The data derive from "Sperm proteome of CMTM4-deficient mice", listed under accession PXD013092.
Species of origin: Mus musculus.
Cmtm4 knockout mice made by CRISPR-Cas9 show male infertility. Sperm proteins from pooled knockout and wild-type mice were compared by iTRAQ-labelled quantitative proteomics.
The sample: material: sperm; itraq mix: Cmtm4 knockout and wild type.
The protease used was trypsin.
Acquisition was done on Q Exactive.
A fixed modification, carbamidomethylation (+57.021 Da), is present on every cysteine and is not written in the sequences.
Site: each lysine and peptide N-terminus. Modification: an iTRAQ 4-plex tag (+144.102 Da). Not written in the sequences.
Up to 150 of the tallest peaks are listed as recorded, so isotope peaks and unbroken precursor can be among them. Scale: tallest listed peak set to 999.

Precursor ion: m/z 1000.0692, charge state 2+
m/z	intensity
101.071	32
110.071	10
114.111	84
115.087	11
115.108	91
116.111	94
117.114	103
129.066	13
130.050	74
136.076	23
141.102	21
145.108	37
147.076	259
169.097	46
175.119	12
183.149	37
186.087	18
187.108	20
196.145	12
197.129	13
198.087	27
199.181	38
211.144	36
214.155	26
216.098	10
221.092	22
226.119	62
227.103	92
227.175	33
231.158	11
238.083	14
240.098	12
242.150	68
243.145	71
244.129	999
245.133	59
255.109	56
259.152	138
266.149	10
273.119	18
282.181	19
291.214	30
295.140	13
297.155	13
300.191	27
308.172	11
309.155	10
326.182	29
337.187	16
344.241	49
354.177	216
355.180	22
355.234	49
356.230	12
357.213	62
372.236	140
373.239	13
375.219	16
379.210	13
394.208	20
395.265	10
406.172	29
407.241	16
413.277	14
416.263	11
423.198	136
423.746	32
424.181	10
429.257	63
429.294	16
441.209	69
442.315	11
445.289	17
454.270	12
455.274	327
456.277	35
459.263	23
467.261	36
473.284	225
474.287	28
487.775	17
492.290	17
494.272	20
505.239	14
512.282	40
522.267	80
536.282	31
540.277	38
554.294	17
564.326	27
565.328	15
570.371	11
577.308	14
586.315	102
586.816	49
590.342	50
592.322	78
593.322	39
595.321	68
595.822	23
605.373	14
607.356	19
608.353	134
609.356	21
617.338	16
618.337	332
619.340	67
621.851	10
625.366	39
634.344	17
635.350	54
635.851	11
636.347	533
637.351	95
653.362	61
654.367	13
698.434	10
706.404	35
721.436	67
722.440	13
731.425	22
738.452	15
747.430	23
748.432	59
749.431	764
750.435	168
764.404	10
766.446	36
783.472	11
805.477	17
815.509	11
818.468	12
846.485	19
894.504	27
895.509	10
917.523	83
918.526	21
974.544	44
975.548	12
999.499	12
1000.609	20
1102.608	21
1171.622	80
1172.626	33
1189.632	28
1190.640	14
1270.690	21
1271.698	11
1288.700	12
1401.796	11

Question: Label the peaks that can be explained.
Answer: 147.076 [y1], 244.129 [y2], 357.213 [y3], 259.152 [b1], 372.236 [b2], 473.284 [b3], 636.347 [b4], 749.431 [b5], 846.485 [b6], 917.523 [b7], 974.544 [b8], 1102.608 [b9], 1189.632 [b10], 1288.700 [b11], 1401.796 [b12], 129.066 [y1-H2O], 130.050 [y1-NH3], 226.119 [y2-H2O], 227.103 [y2-NH3], 467.261 [y4-H2O], 455.274 [b3-H2O], 618.337 [b4-H2O], 731.425 [b5-H2O], 1171.622 [b10-H2O], 1270.690 [b11-H2O], 231.158 [a1], 344.241 [a2], 445.289 [a3], 608.353 [a4], 721.436 [a5], 141.102 [internal PA-CO], 169.097 [internal PA], 183.149 [internal LP-CO], 186.087 [internal GQ], 187.108 [internal SV], 198.087 [internal QS-H2O], 199.181 [internal LL-CO], 211.144 [internal LP], 214.155 [internal LQ-CO], 216.098 [internal QS], 227.175 [internal LL], 242.150 [internal LQ], 255.109 [internal GQS-H2O], 273.119 [internal GQS], 282.181 [internal LPA], 300.191 [internal SVL], 354.177 [internal PAGQ], 355.234 [internal LLQ], 413.277 [internal SVLL], 441.209 [internal PAGQS], 540.277 [internal PAGQSV], 101.071 [Imm-Q], 136.076 [Imm-Y], 145.108 [cleaved tag], 114.111 [reporter], 115.108 [reporter], 116.111 [reporter], 117.114 [reporter], 245.133 [y2 iso1], 355.180 [internal PAGQ iso1], 373.239 [b2 iso1], 456.277 [b3-H2O iso1], 474.287 [b3 iso1], 609.356 [a4 iso1], 619.340 [b4-H2O iso1], 637.351 [b4 iso1], 722.440 [a5 iso1], 750.435 [b5 iso1], 918.526 [b7 iso1], 975.548 [b8 iso1], 1172.626 [b10-H2O iso1], 1190.640 [b10 iso1], 1271.698 [b11-H2O iso1]

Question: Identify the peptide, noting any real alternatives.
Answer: NITYLPAGQSVLLQLPQ (prob. 99%)

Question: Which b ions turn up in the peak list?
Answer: b1, b2, b3, b4, b5, b6, b7, b8, b9, b10, b11 and b12.

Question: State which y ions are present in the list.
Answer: y1, y2 and y3.

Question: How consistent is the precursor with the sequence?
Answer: m/z calculated: 1000.0709. Resulting error: -1.7 ppm.

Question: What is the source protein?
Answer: Prohibitin 1 (Phb1, P67778), residues 256 to 272.